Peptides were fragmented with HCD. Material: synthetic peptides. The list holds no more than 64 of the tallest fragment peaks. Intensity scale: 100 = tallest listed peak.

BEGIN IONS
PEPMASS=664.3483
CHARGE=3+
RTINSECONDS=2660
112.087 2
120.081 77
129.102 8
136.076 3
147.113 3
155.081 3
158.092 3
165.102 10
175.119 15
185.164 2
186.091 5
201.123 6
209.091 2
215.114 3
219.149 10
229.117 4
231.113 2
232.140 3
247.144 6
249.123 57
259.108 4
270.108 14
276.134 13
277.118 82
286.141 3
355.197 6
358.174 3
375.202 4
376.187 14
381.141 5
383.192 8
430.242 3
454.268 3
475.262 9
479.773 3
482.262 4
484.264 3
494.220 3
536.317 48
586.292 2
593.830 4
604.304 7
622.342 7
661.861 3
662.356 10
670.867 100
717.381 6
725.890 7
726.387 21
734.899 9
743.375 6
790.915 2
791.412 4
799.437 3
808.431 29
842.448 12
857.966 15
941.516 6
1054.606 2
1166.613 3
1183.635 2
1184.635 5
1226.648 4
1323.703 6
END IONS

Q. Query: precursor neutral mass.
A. A neutral mass of 1990.023 Da follows from (m/z − 1.00728) × 3.

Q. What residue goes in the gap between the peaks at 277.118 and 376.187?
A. The difference is 99.069, which corresponds to valine (V), residue mass 99.068.

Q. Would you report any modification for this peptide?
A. No.

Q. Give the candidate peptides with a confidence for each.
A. FEVFQPGDLVVREGSVGR, 99%

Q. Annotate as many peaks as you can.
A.
- imm R-17, 112.087
- imm F, 120.081
- PG internal, 155.081
- y1-17, 158.092
- y1, 175.119
- EV-28 internal, 201.123
- y2-17, 215.114
- VF-28 internal, 219.149
- EV internal, 229.117
- y2, 232.140
- VF internal, 247.144
- a2, 249.123
- b2-18, 259.108
- PGD internal, 270.108
- FQ internal, 276.134
- b2, 277.118
- GDL internal, 286.141
- b3-18, 358.174
- VFQ internal, 375.202
- b3, 376.187
- PGDL internal, 383.192
- y8(2+), 430.242
- y5, 475.262
- y9(2+), 479.773
- PGDLV internal, 482.262
- y10(2+), 536.317
- y6-18, 586.292
- y11(2+), 593.830
- y6, 604.304
- y12(2+), 622.342
- y13-18(2+), 661.861
- y13-17(2+), 662.356
- y13(2+), 670.867
- y14-18(2+), 725.890
- y14-17(2+), 726.387
- y14(2+), 734.899
- y7-17, 743.375
- y15(2+), 808.431
- y8-17, 842.448
- y16(2+), 857.966
- y9-17, 941.516
- y10-17, 1054.606
- y12-17, 1226.648
- y13-17, 1323.703

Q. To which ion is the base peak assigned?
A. At m/z 670.867: y13(2+), corresponding to the last 13 residues (PGDLVVREGSVGR), charge 2+.

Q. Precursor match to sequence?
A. Referenced to the computed m/z of 664.3497, the error is -2.1 ppm.